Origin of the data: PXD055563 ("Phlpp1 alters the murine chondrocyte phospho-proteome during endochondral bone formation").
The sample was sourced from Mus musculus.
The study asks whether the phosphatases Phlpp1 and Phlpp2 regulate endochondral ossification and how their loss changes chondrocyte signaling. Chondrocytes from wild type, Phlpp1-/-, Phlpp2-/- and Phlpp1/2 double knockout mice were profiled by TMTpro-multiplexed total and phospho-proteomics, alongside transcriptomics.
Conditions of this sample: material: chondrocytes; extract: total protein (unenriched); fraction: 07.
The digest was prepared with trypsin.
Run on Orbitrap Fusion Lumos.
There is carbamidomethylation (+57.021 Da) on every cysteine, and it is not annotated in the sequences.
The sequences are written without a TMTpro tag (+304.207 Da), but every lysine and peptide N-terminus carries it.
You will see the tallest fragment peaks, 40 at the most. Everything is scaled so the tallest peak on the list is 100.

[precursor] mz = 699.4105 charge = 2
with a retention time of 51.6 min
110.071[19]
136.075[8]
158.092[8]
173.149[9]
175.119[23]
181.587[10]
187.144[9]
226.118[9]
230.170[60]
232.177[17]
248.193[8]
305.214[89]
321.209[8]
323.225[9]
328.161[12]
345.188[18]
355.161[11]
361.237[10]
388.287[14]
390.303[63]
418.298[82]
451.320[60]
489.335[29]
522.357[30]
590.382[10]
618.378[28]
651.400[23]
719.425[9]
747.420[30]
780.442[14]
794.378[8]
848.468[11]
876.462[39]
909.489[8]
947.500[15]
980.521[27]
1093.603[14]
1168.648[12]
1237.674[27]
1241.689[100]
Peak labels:
- 305.21: cleaved tag
- 390.30: a1
- 418.30: b1
- 451.32: y1
- 489.34: b2
- 522.36: y2
- 590.38: a3
- 618.38: b3
- 651.40: y3
- 719.43: a4
- 747.42: b4
- 780.44: y4
- 848.47: a5
- 876.46: b5
- 909.49: y5
- 947.50: b6
- 980.52: y6
Best candidate: IAEEEAK
ID confidence: almost certain
Next best: nothing close
Modifications: only the fixed ones
Calculated monoisotopic mass: 1396.8059 Da
Matched intensity: 57%
From protein: Ribosomal RNA-processing protein 7 homolog A (Rrp7a, Q9D1C9)
Residues: 184-190
Species: Mus musculus
Observed mass: 1396.806 Da
Residues whose order the peaks leave open: none